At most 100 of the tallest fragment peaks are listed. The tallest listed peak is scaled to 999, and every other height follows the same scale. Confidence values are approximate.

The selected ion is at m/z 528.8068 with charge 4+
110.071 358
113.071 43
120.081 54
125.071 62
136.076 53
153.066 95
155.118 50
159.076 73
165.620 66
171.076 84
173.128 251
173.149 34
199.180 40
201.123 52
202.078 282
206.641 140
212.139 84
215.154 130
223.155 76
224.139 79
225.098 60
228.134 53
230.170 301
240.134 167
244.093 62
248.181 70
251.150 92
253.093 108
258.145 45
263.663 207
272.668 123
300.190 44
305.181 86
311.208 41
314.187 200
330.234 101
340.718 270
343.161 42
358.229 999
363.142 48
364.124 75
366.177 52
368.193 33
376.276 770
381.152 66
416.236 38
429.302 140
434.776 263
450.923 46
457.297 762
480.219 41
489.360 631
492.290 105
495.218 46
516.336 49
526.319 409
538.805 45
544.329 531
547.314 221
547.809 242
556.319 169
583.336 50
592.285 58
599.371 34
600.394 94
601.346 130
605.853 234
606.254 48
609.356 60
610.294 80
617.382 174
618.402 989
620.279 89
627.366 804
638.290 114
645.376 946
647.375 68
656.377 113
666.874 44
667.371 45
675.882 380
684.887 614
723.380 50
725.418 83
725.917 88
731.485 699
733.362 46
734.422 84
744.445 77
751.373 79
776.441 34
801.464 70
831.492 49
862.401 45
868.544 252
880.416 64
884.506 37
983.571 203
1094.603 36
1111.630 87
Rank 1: (+229.16)-QVSTVGTVQDHLEIK(+229.16) (99%)
Mods: a TMT 6/10/11-plex tag on the N-terminus and a TMT 6/10/11-plex tag on K15
Chemical formula: C87[13C]8H160N22[15N]2O29
Theoretical neutral mass: 2111.1992 Da
Explained intensity: 78%
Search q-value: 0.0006
Observed mass: 2111.198 Da
Stretches of unproven order: none
Annotated peaks: 358.229 b1, 618.402 y3, 645.376 b4, 627.366 b4-H2O, 376.276 y1, 457.297 b2, 731.485 y4, 489.360 y2, 684.887 y10(2+), 544.329 b3, 526.319 b3-H2O, 675.882 y10-H2O(2+), 110.071 immonium H, 230.170 tag ion, 434.776 y5(2+), 868.544 y5, 173.128 internal TV-CO, 547.809 y7-NH3(2+), 605.853 y8(2+), 547.314 y7-H2O(2+), 983.571 y6, 617.382 a4, 556.319 y7(2+), 240.134 internal TVG-H2O, 429.302 a2, 656.377 y9(2+), 253.093 internal DH, 492.290 y6(2+), 330.234 a1, 600.394 y3-H2O, 251.150 internal HL, 725.917 y11-H2O(2+) iso1, 1111.630 y7, 734.422 y11(2+), 725.418 y11-H2O(2+), 744.445 b5, 223.155 internal HL-CO, 159.076 internal GT, 801.464 b6, 647.375 y9-H2O(2+), 381.152 internal QDH, 244.093 internal QD, 225.098 internal DH-CO, 228.134 internal VQ, 366.177 internal DHL, 201.123 internal TV, 516.336 a3, 495.218 internal DHLE, 258.145 internal TVG, 343.161 internal VQD, 480.219 internal VQDH, 884.506 b7-H2O, 1094.603 y7-NH3

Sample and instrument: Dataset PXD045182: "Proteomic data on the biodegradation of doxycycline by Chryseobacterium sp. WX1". The sample material stems from Chryseobacterium sp. P567. Experimental condition: strain: WX1; material: cells; time: 24 h; medium: doxycycline degradation medium. The protein sample was treated with trypsin for digestion. Instrument: Orbitrap Exploris 480 (fragmentation by HCD).